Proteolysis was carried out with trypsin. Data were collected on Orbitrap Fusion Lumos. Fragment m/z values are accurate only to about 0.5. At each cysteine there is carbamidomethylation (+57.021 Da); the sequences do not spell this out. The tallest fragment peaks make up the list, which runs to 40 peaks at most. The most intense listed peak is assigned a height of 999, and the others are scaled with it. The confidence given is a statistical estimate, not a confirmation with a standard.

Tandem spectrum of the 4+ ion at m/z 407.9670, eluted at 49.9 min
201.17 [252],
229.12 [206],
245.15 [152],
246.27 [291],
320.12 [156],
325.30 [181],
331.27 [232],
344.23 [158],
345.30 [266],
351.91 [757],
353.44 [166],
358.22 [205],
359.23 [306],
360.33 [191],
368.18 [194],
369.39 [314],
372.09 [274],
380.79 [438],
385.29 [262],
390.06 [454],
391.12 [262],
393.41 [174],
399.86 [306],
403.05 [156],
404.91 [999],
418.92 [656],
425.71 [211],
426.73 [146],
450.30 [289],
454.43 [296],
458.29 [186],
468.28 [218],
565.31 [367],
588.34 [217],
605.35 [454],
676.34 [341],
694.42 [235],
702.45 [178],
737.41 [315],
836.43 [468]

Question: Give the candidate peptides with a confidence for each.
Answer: SKRFSMVVEDGFVK
Conf.: 99%

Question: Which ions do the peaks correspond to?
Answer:
y2: 246.27
a3: 344.23
b6++: 369.39
y3: 393.41
b7++: 418.92
y4: 450.30
b8++: 468.28
y5: 565.31
b5-H2O: 588.34
y6: 694.42
b6: 737.41
b7: 836.43

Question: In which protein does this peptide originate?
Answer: Peroxiredoxin-5 (PRDX5, A0A6J0UH51), residues 170 to 183.

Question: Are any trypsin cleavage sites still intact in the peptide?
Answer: n = 2; after K2 and R3.

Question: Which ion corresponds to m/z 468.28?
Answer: You are looking at b8++ at m/z 468.28, which corresponds to the first 8 residues (SKRFSMVV), charge 2+.